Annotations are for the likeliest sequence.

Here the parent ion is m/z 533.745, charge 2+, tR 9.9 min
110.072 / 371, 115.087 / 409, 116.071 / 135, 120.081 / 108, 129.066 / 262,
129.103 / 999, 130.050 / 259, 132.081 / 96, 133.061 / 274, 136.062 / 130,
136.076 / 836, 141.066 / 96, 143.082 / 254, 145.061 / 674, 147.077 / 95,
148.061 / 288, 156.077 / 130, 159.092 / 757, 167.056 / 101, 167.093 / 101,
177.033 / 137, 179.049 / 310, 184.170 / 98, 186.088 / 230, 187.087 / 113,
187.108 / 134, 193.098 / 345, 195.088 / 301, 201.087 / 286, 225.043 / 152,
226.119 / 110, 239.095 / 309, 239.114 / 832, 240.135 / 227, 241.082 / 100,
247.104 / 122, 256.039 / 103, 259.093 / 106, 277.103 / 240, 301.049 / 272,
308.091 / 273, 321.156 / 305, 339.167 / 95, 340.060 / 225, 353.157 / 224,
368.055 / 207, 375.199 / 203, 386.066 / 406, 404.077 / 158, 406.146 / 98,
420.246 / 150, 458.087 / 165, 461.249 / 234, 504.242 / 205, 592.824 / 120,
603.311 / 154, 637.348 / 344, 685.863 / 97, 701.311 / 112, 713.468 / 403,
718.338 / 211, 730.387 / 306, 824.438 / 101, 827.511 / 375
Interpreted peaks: {"y1": 133.061, "y2": 247.104, "y3": 375.199, "y4": 504.242, "y5": 603.311, "y6": 718.338, "b2": 129.066, "b3": 186.088, "y6-NH3": 701.311, "Imm-Y": 136.076}
Best candidate: AGGYDVEKNN [very high]
PTMs: none
Monoisotopic mass: 1065.4727 Da
Intensity explained: 16%
Backbone bonds with an ion: 8 of 9
Precursor neutral mass: 1065.475 Da

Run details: The material is from Mus musculus. No protease was added before measurement. Acquired with HCD fragmentation.